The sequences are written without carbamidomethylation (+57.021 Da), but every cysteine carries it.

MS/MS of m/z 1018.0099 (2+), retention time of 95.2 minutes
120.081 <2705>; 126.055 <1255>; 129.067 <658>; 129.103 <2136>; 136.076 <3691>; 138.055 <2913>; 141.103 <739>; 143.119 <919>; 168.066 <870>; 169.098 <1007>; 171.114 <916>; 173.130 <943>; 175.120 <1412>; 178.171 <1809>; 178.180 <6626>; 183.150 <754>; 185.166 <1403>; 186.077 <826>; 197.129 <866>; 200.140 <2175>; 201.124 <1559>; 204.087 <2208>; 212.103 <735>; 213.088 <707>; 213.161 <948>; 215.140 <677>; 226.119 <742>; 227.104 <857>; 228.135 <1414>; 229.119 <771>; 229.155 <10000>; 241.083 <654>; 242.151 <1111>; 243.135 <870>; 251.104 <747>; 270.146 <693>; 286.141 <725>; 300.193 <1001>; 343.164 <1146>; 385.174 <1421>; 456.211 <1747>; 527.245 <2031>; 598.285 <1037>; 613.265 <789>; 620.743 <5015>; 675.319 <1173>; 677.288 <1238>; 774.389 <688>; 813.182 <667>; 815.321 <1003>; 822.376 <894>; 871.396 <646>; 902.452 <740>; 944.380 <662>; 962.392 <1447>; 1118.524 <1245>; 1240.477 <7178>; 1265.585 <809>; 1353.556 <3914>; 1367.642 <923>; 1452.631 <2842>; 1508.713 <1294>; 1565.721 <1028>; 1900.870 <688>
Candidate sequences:
1) TGSETHSDFYDIVLVAAPL | firm, 99%
Mods: none; Theoretical neutral mass: 2033.9946 Da; Precursor mass error: +5.2 ppm; Bond coverage: 9 of 18; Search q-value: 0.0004; Taxon: Mus musculus; Neutral mass: 2034.005 Da
What each peak is: 120.081 is imm. F, 136.076 is imm. Y, 141.103 is int AP-CO, 143.119 is int VA-CO, 169.098 is int AP, 171.114 is int VA, 185.166 is int IV-CO, 201.124 is int DI-CO, 213.161 is int IV, 229.119 is int DI, 229.155 is y2+, 242.151 is int VAA, 300.193 is y3+, 613.265 is b6+, 620.743 is b11++, 677.288 is b12++, 815.321 is b8+, 944.380 is b9-H2O+, 962.392 is b9+, 1240.477 is b11+, 1353.556 is b12+, 1452.631 is b13+, 1565.721 is b14+

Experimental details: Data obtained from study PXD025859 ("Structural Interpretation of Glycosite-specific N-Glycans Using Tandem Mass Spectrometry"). Recorded for this sample: organism: Mus musculus; material: brain; treatment: hexosaminidase. Enzymatic digestion was performed using trypsin. Measured on Orbitrap Fusion Lumos (HCD).